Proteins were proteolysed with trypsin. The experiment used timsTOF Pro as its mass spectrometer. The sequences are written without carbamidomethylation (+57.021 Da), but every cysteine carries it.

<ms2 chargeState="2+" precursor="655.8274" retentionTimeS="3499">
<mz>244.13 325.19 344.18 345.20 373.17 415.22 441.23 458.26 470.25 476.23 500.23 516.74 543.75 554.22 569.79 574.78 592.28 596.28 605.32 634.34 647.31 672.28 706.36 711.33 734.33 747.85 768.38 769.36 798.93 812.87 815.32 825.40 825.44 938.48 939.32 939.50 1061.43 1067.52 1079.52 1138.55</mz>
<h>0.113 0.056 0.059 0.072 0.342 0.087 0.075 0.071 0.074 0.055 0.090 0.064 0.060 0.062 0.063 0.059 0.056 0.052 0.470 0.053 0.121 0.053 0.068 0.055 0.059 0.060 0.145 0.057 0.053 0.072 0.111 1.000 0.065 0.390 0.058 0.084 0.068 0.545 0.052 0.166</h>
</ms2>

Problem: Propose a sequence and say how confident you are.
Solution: TAAEIGYPVMMK
Confidence: secure
Other candidates: none

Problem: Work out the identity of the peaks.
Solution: 244.13 (b3), 373.17 (b4), 569.79 (y10^2), 605.32 (y5), 647.31 (precursor-NH3^2), 768.38 (y6), 825.40 (y7), 938.48 (y8), 1067.52 (y9), 1138.55 (y10)

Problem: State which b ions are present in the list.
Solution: b3 and b4.

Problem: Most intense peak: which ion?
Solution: At m/z 825.40: y7, corresponding to the last 7 residues (GYPVMMK), charge 1+.

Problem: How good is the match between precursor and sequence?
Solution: -0.6 ppm, based on a calculated m/z of 655.8278.

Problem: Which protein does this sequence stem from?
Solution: Biotin carboxylase (SAMN05444388_111143, A0A1M5TIG9), residues 147 to 158.